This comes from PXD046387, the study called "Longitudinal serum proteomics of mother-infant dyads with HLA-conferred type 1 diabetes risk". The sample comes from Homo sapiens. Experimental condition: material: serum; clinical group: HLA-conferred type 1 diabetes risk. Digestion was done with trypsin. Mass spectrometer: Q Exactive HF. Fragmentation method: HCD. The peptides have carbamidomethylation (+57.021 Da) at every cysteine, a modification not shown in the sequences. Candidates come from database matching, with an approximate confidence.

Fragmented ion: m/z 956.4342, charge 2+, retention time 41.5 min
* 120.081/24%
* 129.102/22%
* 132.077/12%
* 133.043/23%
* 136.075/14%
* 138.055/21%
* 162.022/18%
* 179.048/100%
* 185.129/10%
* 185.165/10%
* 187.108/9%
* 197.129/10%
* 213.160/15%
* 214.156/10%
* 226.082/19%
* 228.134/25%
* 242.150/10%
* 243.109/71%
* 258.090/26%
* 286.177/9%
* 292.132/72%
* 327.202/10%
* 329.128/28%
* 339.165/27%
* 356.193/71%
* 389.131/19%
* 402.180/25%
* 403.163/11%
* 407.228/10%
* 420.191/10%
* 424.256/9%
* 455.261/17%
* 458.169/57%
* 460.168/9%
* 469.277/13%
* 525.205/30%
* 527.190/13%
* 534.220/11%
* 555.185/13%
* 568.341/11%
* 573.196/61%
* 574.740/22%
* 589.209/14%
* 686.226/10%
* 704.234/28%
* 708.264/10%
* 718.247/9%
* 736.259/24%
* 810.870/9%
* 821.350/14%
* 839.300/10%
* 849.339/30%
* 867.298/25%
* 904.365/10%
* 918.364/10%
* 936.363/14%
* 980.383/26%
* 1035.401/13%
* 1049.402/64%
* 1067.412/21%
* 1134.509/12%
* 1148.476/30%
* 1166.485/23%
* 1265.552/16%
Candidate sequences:
#1 MPCAEDYLSVVLNQLC (almost certain)
Modified residues: only the fixed ones
Chemical formula: C81H130N20O27S3
Mass error: -2.0 ppm
Share of listed intensity explained: 59%
Bond coverage: 12 of 15
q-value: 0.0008
Protein match: Albumin (ALB, P02768)
Protein positions: 470-485
Species: Homo sapiens
Specificity: one end was not made by the enzyme
Assignments: y1 = 179.048 | y2 = 292.132 | y3 = 420.191 | b3 = 389.131 | b4 = 460.168 | b5 = 589.209 | b6 = 704.234 | b7 = 867.298 | b8 = 980.383 | b9 = 1067.412 | b10 = 1166.485 | b11 = 1265.552 | y3-H2O = 402.180 | y3-NH3 = 403.163 | b6-H2O = 686.226 | b9-H2O = 1049.402 | b10-H2O = 1148.476 | a7 = 839.300 | int. SVV = 286.177 | int. VLN = 327.202 | int. PCA = 329.128 | int. LNQ = 356.193 | int. VLNQ = 455.261 | int. PCAE = 458.169 | int. LNQL = 469.277 | int. PCAED = 573.196 | int. PCAEDY = 736.259 | imm C(cam) = 133.043 | imm Y = 136.075